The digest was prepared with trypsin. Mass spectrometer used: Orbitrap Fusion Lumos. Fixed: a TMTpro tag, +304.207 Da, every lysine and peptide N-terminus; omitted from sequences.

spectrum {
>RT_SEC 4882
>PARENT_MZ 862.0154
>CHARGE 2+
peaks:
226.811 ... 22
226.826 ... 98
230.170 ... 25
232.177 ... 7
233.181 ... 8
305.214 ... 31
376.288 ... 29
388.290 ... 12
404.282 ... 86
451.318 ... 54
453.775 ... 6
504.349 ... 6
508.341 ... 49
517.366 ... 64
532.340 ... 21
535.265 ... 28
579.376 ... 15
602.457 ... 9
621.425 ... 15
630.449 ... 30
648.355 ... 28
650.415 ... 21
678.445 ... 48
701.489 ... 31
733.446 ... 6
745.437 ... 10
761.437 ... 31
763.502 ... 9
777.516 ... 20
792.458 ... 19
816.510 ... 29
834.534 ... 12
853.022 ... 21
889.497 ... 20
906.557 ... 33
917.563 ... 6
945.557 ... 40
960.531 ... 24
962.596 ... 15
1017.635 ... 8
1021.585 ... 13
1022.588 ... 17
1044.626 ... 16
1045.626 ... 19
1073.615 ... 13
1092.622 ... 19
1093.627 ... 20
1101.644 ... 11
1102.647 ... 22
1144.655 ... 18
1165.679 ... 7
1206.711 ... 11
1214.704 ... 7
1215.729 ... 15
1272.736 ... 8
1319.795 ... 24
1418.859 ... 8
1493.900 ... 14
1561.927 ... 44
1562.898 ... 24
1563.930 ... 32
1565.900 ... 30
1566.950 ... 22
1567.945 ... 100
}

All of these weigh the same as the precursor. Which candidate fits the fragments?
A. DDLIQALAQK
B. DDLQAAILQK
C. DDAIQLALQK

Option: A; peptide: DDLIQALAQK. How many b and y ions does each candidate match? 13 for A, 6 for B and 7 for C.

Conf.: almost certain, 99%
Ions assigned: 305.214 [cleaved tag], 451.318 [y1], 535.265 [b2], 579.376 [y2], 648.355 [b3], 650.415 [y3], 733.446 [a4], 761.437 [b4], 763.502 [y4], 834.534 [y5], 853.022 [precursor-H2O++], 889.497 [b5], 945.557 [y6-NH3], 960.531 [b6], 962.596 [y6], 1045.626 [a7], 1073.615 [b7], 1144.655 [b8]
Further peaks fit a co-eluting peptide: VLLADEVGLGK/2 at m/z 861.54, with 508.341 [y2], 517.366 [b2], 621.425 [y3], 630.449 [b3], 678.445 [y4], 701.489 [b4], 777.516 [y5], 816.510 [b5], 906.557 [y6], 1021.585 [y7], 1044.626 [b7], 1092.622 [y8], 1101.644 [b8]